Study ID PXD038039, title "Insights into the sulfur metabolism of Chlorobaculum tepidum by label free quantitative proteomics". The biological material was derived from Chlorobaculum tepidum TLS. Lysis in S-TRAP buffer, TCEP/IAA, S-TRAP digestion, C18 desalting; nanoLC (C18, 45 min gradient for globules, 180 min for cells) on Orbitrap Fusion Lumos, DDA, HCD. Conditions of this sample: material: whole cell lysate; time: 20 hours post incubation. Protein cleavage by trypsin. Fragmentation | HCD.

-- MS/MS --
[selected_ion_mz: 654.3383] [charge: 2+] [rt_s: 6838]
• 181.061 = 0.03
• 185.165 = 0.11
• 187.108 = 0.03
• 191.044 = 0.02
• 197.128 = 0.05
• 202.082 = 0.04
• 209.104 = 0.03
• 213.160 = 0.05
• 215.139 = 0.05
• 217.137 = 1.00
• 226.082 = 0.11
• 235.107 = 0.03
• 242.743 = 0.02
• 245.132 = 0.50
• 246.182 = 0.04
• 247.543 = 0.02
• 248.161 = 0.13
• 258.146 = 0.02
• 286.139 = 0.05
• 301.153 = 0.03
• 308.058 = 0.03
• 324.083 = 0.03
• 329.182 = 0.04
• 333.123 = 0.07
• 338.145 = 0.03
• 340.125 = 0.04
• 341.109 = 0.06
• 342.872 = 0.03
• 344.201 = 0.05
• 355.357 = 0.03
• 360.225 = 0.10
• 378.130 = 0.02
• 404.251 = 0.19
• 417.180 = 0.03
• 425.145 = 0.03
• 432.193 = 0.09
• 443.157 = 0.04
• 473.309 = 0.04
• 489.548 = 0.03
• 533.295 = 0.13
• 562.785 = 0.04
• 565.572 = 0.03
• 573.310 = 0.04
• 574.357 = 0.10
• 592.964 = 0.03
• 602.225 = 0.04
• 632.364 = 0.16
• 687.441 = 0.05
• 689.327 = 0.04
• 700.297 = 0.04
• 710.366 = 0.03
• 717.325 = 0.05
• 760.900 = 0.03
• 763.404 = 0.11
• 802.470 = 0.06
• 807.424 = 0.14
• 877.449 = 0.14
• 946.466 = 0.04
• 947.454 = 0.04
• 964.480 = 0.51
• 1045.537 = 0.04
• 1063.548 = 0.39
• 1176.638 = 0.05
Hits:
#1 MLVSNMVEGVTK: 0.99
Modified residues: none
Chemical formula: C55H98N14O18S2
Precursor mass error: -0.3 ppm
Share of listed intensity explained: 71%
Taxon: Chlorobaculum tepidum
Residues whose order the peaks leave open: G9-V10, T11-K12
Fragment annotation: int. LV-CO (185.165), int. VS (187.108), int. SN (202.082), int. LV (213.160), a2 (217.137), b2 (245.132), y2 (248.161), int. GVT (258.146), int. VEG (286.139), int. VSN (301.153), int. SNM (333.123), b3 (344.201), y4 (404.251), int. MVEG (417.180), int. VSNM (432.193), y5 (533.295), y6 (632.364), y7 (763.404), y8 (877.449), y9-H2O (946.466), y9-NH3 (947.454), y9 (964.480), y10-H2O (1045.537), y10 (1063.548), y11 (1176.638)
Apparently also in the isolation window: QNDFDITINVK, charge 2, m/z 653.84; its peaks: y2 (246.182), y3 (360.225), y4 (473.309), y5 (574.357), y6 (687.441), y7 (802.470)